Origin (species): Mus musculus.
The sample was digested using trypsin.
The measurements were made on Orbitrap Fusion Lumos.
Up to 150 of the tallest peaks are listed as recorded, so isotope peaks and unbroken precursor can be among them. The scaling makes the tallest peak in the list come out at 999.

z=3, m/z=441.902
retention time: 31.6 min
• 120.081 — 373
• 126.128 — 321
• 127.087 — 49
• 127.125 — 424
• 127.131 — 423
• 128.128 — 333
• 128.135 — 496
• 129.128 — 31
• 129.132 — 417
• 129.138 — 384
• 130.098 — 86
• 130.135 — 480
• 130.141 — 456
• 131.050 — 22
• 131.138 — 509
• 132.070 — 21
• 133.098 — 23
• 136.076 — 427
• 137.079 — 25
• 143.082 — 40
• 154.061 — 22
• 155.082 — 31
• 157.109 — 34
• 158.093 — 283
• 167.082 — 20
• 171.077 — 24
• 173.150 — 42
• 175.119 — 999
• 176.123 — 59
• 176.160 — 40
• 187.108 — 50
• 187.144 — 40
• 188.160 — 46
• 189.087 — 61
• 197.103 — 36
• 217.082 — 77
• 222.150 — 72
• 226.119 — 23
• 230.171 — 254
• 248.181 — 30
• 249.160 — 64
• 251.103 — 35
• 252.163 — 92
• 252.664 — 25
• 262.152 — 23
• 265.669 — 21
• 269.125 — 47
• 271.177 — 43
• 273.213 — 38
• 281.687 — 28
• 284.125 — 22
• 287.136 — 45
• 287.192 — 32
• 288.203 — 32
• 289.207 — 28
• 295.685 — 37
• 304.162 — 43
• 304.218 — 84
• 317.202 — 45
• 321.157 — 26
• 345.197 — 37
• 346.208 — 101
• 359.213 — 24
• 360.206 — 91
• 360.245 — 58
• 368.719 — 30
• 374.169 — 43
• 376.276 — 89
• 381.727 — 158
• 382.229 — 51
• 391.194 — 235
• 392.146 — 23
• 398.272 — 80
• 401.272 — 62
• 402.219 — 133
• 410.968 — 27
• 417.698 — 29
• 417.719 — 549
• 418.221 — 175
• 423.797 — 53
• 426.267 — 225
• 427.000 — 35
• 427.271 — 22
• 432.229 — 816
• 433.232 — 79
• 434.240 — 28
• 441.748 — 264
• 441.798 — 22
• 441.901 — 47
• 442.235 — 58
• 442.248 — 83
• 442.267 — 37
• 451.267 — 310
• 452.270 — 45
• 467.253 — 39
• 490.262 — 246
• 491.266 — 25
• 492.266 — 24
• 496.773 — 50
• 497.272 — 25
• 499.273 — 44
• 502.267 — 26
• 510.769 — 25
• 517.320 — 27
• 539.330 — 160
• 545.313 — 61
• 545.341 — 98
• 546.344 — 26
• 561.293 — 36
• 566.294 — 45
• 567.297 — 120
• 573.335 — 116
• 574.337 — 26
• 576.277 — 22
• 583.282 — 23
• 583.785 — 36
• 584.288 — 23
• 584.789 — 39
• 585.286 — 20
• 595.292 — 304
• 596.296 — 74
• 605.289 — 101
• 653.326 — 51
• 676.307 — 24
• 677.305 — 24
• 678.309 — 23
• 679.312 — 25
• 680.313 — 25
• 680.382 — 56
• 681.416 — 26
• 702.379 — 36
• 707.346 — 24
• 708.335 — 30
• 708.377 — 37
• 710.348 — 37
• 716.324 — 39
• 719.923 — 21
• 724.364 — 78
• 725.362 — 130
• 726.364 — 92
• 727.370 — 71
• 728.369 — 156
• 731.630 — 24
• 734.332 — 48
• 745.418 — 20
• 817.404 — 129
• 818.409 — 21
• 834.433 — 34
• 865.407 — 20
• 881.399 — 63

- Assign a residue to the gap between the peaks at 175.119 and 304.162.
  Difference 129.043, in line with glutamate (E) (residue mass 129.043).

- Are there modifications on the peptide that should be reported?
  Yes. Mods: a TMT 6/10/11-plex tag on the N-terminus.

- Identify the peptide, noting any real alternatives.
  1. (tmt)-GRFEDVSER - 99%

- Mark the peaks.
  120.081,F immonium
126.128,reporter
127.125,reporter
127.131,reporter
128.128,reporter
128.135,reporter
129.128,reporter
129.132,reporter
129.138,reporter
130.135,reporter
130.141,reporter
131.138,reporter
157.109,y1-H2O
158.093,y1-NH3
175.119,y1
176.123,y1 isotope
187.108,internal VS
189.087,internal SE-CO
217.082,internal SE
222.150,b2^2
230.171,whole tag
287.136,y2-NH3
287.192,b1
295.685,b3^2
304.162,y2
360.206,b4^2
374.169,y3-NH3
391.194,y3
392.146,internal FED
417.719,b5^2
418.221,b5^2 isotope
426.267,b2-NH3
427.271,b2-NH3 isotope
441.901,precursor^3
442.235,precursor^3 isotope
467.253,b6^2
490.262,y4
491.266,y4 isotope
510.769,b7^2
573.335,b3-NH3
574.337,b3-NH3 isotope
605.289,y5
702.379,b4-NH3
716.324,y6-H2O
734.332,y6
817.404,b5-NH3
818.409,b5-NH3 isotope
834.433,b5
881.399,y7

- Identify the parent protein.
  Glutathione synthetase (Gss, P51855), residues 237 to 245; it is shared, with other genes numbering 1.